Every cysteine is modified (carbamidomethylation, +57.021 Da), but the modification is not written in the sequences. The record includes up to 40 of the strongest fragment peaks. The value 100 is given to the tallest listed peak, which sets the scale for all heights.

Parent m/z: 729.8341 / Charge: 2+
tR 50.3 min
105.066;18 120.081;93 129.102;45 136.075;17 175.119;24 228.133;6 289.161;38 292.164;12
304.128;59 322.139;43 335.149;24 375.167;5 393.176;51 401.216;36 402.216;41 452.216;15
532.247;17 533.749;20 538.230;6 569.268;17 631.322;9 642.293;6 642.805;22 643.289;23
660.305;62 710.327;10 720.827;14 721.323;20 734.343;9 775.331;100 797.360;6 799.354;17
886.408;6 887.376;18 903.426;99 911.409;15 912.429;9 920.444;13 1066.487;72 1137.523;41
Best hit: SSFAYKDQNENR [0.99]
Elemental formula: C61H91N19O23
Calculated mass: 1457.6535 Da
Intensity explained: 76%
Bond coverage: 9 of 11
Observed mass: 1457.654 Da
Fragment annotation: 175.119 y1; 289.161 y2; 532.247 y4; 660.305 y5; 775.331 y6; 903.426 y7; 452.216 y7 2+; 1066.487 y8; 533.749 y8 2+; 1137.523 y9; 569.268 y9 2+; 642.805 y10 2+; 322.139 b3; 393.176 b4; 799.354 b7; 642.293 y5-H2O; 886.408 y7-NH3; 304.128 b3-H2O; 375.167 b4-H2O; 538.230 b5-H2O; 720.827 p-H2O 2+; 721.323 p-NH3 2+; 292.164 int YK; 120.081 imm(F); 136.075 imm(Y)

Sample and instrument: The sample is from Homo sapiens. Sample conditions: material: cell line; strain: PEO4. Enzyme: trypsin. Fragmentation type: HCD.